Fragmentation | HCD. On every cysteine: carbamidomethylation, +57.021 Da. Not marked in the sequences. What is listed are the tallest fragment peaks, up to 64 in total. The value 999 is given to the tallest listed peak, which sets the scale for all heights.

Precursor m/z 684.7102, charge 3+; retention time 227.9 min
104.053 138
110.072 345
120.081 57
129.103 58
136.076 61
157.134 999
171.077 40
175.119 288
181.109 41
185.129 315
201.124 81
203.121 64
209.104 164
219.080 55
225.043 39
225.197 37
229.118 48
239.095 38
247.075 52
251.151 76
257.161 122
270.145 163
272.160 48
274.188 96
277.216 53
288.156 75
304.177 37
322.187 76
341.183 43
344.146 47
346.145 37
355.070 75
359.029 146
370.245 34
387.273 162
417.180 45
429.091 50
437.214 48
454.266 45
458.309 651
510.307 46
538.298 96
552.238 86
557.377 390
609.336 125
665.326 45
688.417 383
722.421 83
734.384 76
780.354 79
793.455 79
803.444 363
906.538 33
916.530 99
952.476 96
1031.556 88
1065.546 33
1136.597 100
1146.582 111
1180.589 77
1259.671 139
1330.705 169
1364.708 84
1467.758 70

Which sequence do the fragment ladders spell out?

Neutral mass 2051.109 Da (precursor m/z 684.7102, 3+).

y ions in order from the C-terminus, measured from water plus a proton (19.018):
y1 175.119: +156.101 = R
y2 274.188: +99.069 = V
y3 387.273: +113.085 = L/I
y4 458.309: +71.036 = A
y5 557.377: +99.068 = V
y6 688.417: +131.040 = M
y7 803.444: +115.027 = D
y8 916.530: +113.086 = L/I
y9 1031.556: +115.026 = D
y10 1146.582: +115.026 = D
y11 1259.671: +113.089 = L/I
y12 1330.705: +71.034 = A
y13 1467.758: +137.053 = H
Step from the last y ion to MH+: 584.36 = an unresolved gap

b ladder from the N-terminus, baseline proton = 1.007:
b2 185.129: +184.122 = perhaps A + L/I (order unknown)
b3 272.160: +87.031 = S
b 722.421: +450.261 = an unresolved gap
b 793.455: +71.034 = A
b 906.538: +113.083 = L/I
b 1136.597: +230.059 = a gap consistent with D + D
b 1364.708: +228.111 = perhaps D + L/I, or E + V, or M + P (order unknown)

Given the precursor mass, the b ion at 272.160 and the y ion at 1467.758 break bonds that are 313.21 apart: an unresolved gap

Result: <184.122>S<313.21>HALDDLDMVALVR, incomplete where a mass is shown. Mass does not tell L from I, so L stands for either.

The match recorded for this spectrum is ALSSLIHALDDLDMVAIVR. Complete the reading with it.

- AL: calculated 184.121, observed 184.122
- SLI: calculated 313.200, observed 313.21
Total: 2051.109 Da calculated, 2051.109 Da from the precursor.

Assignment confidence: very strong
Annotation: 104.053 is immonium M, 110.072 is immonium H, 157.134 is a2, 175.119 is y1, 181.109 is int HA-CO, 185.129 is b2, 201.124 is int LS, 209.104 is int HA, 219.080 is int DM-CO, 229.118 is int LD, 247.075 is int DM, 251.151 is int IH, 257.161 is y2-NH3, 270.145 is int LSS-H2O, 272.160 is b3, 274.188 is y2, 288.156 is int LSS, 322.187 is int IHA, 341.183 is b4-H2O, 344.146 is int LDD, 346.145 is int DMV, 370.245 is y3-NH3, 387.273 is y3, 417.180 is int DMVA, 437.214 is int HALD, 454.266 is b5-H2O, 458.309 is y4, 557.377 is y5, 688.417 is y6, 722.421 is b7, 734.384 is y13²⁺, 793.455 is b8, 803.444 is y7, 906.538 is b9, 916.530 is y8, 1031.556 is y9, 1136.597 is b11, 1146.582 is y10, 1259.671 is y11, 1330.705 is y12, 1364.708 is b13, 1467.758 is y13